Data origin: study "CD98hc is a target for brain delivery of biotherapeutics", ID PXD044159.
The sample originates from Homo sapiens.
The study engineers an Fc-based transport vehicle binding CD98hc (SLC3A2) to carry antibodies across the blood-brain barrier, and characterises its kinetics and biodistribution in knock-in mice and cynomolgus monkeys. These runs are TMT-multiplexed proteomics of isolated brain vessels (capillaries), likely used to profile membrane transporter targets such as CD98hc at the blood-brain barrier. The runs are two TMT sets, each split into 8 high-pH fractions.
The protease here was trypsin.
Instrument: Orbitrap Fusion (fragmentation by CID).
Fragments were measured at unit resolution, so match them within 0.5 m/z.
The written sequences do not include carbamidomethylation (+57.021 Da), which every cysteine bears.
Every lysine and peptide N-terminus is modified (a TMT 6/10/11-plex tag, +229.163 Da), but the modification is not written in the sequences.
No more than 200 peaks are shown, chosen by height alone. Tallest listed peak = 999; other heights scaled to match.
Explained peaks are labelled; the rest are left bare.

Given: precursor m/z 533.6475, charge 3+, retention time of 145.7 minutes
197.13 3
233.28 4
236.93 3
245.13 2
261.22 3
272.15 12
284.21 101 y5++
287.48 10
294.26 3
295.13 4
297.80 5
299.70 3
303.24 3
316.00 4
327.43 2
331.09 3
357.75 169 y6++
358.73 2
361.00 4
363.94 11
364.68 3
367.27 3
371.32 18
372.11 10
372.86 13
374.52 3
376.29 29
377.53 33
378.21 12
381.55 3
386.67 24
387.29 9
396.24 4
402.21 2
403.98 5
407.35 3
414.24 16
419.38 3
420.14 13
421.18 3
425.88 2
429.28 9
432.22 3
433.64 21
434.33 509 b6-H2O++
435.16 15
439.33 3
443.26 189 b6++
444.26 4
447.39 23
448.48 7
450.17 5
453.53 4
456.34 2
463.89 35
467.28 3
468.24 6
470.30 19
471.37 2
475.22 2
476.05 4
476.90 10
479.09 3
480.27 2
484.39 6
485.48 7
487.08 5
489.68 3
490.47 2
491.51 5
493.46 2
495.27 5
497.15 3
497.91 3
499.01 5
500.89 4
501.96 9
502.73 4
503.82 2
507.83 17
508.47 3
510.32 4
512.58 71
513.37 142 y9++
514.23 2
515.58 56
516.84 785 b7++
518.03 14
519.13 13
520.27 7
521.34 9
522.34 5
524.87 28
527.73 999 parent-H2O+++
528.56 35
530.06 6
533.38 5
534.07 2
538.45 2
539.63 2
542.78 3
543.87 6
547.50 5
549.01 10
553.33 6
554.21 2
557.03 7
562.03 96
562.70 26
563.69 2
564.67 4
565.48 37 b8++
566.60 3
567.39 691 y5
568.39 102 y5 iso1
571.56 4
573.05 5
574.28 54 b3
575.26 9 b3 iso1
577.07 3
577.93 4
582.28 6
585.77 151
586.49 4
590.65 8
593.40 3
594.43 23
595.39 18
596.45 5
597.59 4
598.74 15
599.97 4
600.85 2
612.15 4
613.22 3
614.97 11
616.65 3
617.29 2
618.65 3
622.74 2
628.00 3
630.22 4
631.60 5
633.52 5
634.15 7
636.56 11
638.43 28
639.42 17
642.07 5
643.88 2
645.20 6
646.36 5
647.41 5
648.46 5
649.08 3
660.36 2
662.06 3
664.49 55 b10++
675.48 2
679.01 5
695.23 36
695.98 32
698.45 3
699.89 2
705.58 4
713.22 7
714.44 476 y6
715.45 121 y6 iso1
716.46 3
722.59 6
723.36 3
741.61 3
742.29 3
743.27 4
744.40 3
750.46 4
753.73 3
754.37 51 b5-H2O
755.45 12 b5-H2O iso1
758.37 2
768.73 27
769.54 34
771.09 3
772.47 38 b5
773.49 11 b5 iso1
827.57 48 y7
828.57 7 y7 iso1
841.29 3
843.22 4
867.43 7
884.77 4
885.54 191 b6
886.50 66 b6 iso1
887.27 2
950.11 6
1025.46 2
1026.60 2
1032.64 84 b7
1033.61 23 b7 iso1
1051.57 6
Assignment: ALCPTIFPVVPR
Match probability: 99%
Competing matches: none found
Chemical formula: C72[13C]4H124N17[15N]O17S | Calculated mass: 1597.9217 Da | Precursor error: -0.6 ppm | Matched intensity: 75% | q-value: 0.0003 | Protein's organism: Homo sapiens | Order taken from the database: A1-C3, P4-T5, P11-R12